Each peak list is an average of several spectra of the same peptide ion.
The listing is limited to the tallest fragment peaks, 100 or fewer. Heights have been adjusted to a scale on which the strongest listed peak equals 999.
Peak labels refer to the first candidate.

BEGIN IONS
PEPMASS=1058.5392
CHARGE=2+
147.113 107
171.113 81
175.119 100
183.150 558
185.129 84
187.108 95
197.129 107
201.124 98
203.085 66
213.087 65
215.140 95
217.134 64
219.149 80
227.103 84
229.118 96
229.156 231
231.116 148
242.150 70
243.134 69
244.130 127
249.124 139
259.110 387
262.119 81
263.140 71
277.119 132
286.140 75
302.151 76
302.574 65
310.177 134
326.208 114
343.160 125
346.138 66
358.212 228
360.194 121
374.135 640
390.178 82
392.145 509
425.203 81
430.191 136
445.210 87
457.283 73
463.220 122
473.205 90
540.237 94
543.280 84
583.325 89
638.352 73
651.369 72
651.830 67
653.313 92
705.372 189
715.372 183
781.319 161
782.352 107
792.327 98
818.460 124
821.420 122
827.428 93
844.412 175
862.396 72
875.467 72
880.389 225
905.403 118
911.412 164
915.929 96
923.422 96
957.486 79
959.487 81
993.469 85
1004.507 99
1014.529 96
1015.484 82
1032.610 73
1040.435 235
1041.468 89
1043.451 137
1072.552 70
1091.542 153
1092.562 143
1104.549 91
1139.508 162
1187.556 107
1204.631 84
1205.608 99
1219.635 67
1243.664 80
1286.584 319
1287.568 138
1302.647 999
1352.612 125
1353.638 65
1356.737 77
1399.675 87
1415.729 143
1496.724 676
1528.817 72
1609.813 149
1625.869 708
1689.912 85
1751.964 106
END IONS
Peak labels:
y(1) +K	147.113
y(5)	651.369
y(10)	1302.647
y(10)++	651.830
y(11) +L	1415.729
y(12) +L	1528.817
y(13) +P	1625.869
b(2) +EF	277.119
b(3) +D	392.145
b(2)-H2O	259.110
b(3)-H2O	374.135
b(4)-H2O	473.205
a(2)	249.124
int. LPF	358.212
int. PFFMEE	781.319
Candidate sequences:
1. EFDVPLLPFFMEEVYLK [very strong, 98%]
Matched intensity: 31% | Backbone bonds with an ion: 8 of 16 | Protein match: Thioesterase 1/protease 1/lysophospholipase L1 (tesA, P0ADA1)

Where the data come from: organism=Escherichia coli. Frag. method: HCD.